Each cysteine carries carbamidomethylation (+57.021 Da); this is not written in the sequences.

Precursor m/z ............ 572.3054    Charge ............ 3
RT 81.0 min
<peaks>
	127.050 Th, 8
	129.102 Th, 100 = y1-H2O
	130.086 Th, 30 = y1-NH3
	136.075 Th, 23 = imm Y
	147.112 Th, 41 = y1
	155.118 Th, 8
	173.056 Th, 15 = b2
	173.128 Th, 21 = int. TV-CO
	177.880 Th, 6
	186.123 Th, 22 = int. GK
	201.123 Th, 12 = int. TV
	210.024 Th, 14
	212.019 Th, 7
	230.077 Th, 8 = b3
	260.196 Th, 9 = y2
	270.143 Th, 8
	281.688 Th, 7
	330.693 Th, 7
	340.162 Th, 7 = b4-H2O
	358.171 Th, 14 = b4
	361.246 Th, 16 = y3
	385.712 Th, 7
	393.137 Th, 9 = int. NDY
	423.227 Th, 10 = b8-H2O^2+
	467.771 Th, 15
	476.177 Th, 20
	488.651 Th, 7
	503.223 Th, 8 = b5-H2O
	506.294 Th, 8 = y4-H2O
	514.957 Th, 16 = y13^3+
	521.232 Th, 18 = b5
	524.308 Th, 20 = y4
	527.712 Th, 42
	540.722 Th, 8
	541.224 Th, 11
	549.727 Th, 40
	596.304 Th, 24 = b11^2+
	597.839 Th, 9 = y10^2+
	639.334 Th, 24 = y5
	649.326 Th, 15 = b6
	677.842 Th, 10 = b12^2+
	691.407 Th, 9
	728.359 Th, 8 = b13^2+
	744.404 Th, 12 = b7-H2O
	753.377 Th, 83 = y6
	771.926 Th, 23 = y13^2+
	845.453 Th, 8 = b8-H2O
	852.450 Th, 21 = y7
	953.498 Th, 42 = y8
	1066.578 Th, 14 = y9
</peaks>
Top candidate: GDGKYKITVNDYTIK (0.99)
Molecular formula: C77H123N19O25; Monoisotopic mass: 1713.8938 Da; Precursor error: +0.4 ppm; Explained intensity: 76%; Bond coverage: 13 of 14; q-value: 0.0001; Observed mass: 1713.894 Da

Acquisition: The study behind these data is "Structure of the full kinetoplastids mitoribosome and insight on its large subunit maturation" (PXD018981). Organisms in this study: Leishmania tarentolae and Trypanosoma cruzi cruzi. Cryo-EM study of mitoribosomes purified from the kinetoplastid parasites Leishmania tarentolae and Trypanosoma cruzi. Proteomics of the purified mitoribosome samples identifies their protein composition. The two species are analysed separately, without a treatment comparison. The digest was prepared with trypsin. Measurements were performed with Q Exactive as the instrument.